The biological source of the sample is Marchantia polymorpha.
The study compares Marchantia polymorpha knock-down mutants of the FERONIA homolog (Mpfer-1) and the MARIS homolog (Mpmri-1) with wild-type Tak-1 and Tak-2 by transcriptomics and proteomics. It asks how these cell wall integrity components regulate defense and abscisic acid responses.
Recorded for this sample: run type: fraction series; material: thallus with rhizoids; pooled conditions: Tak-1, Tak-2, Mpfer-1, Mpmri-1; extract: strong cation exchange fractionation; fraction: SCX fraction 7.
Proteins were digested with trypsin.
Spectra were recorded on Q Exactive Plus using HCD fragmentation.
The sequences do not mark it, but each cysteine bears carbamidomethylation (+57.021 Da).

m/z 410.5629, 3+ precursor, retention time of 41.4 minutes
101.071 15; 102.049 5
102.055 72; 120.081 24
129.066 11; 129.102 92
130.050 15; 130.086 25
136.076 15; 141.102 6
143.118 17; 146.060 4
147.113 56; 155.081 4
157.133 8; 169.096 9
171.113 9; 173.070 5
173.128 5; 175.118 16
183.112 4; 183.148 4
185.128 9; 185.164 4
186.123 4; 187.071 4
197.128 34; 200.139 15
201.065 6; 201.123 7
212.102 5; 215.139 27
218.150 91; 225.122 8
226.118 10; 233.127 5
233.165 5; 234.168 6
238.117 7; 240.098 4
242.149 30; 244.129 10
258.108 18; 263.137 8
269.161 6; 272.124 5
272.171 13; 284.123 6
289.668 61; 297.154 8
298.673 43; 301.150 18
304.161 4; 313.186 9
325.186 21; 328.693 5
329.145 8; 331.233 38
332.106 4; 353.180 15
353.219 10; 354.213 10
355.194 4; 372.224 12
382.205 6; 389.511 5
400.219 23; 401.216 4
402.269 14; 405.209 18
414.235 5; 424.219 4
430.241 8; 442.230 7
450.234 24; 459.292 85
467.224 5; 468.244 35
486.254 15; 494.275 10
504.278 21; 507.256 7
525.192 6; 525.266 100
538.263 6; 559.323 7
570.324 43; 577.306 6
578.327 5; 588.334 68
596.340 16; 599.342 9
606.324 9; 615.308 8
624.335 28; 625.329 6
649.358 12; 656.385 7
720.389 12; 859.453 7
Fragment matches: y1 (147.113) | y2 (218.150) | y3 (331.233) | y4 (402.269) | y5 (459.292) | y6 (588.334) | y9 (859.453) | y10^2 (494.275) | b4 (486.254) | y1-H2O (129.102) | y1-NH3 (130.086) | y2-H2O (200.139) | y2-NH3 (201.123) | y6-H2O (570.324) | b2-H2O (225.122) | b3-H2O (353.219) | b4-H2O (468.244) | b5-H2O (525.266) | b5-H2O^2 (263.137) | b6-H2O (624.335) | a1 (102.055) | a2 (215.139) | internal-GA-CO (101.071) | internal-GA (129.066) | internal-AL-CO (157.133) | internal-AL (185.128) | internal-EG (187.071) | internal-EGA-H2O (240.098) | internal-GAL (242.149) | internal-KD (244.129) | internal-EGA (258.108) | internal-DGV (272.124) | internal-KDG (301.150) | internal-GALA (313.186) | internal-KDGV (400.219) | internal-IKDG (414.235)
Suggested sequence: EIKDGVEGALAK (high, 99%)
Modifications: none; Theoretical neutral mass: 1228.6663 Da; Precursor error: +0.4 ppm; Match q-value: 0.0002; Precursor neutral mass: 1228.667 Da